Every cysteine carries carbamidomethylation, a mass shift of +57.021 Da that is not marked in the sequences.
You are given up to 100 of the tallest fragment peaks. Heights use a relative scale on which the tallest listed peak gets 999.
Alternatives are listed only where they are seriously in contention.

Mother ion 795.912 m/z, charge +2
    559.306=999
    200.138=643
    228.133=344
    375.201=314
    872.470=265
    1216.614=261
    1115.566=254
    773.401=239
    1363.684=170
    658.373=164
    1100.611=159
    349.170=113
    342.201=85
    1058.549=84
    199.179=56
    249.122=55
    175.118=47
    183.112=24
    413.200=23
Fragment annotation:
  349.170 y3
  559.306 y5
  658.373 y6
  773.401 y7
  872.470 y8
  1058.549 y9
  1115.566 y10
  1216.614 y11
  1363.684 y12
  228.133 b2
  375.201 b3
  200.138 a2
  249.122 int FT
  413.200 int PLSD
Assignment: NLFTGWVDVPLSDK
Conf.: 99%
Next best: none in contention
Mods: none
Formula: C74H111N17O22
Backbone bonds with an ion: 9 of 13
Order not fixed by the main ion series: N1-L2, P10-L11, S12-K14

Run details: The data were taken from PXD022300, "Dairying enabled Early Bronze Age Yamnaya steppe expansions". The sample: organism: Homo sapiens; material: dental calculus (ancient). Enzymatic digestion was performed using trypsin. For these measurements the instrument was Q Exactive HF.